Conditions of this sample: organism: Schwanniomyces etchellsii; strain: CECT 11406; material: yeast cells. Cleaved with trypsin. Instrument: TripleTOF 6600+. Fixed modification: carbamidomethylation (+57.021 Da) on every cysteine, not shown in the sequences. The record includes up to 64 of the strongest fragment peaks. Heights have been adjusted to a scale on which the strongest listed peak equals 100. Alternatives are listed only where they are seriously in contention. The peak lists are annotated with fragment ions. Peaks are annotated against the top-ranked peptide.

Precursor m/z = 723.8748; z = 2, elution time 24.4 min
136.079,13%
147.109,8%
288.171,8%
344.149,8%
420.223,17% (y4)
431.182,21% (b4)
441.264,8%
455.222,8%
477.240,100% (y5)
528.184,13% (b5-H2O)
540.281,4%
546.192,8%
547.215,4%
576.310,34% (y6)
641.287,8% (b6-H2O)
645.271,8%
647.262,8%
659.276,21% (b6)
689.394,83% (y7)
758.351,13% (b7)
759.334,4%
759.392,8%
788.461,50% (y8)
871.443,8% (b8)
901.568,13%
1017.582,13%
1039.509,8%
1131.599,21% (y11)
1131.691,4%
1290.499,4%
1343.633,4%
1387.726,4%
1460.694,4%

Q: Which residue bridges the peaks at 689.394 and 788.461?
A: Here the gap is 99.067, a match for valine (V) with its residue mass of 99.068.

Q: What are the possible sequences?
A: SDIDDIVLVGGSTR
P(correct): 99%

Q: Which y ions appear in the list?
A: y4, y5, y6, y7, y8 and y11.

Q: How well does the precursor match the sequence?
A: Theoretical m/z 723.8754; mass error -0.8 ppm.

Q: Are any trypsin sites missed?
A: Zero.